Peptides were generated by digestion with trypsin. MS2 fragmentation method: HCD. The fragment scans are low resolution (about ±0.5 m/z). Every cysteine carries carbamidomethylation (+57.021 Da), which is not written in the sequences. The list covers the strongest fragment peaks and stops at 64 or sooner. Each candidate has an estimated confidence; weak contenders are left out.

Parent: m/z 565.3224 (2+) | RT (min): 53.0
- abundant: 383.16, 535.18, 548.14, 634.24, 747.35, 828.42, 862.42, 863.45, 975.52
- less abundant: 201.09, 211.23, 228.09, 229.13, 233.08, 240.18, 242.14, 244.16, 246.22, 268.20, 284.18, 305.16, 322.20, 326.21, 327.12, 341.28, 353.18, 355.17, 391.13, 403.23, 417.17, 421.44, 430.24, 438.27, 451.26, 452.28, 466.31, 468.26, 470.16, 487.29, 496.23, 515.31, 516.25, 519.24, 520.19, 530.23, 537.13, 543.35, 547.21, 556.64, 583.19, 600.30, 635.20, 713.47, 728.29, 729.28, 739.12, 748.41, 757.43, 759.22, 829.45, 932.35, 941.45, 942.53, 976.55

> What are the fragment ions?
y2 +FR (322.20) | y3 +V (421.44) | y4 +N (535.18) | y5 +V (634.24) | y6 +I (747.35) | y7 +D (862.42) | y8 +I (975.52) | b3 +GPI (268.20) | b4 +D (383.16) | b5 +I (496.23) | y2-NH3 (305.16) | y3-H2O (403.23) | a3 (240.18) | a4 (355.17) | y5 M+1 (635.20) | y6 M+1 (748.41) | y7 M+1 (863.45) | y8 M+1 (976.55)

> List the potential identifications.
GPIDIVNVFR (99%)

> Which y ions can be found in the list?
y2, y3, y4, y5, y6, y7 and y8.

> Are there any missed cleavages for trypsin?
No missed cleavages.

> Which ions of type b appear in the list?
b3, b4 and b5.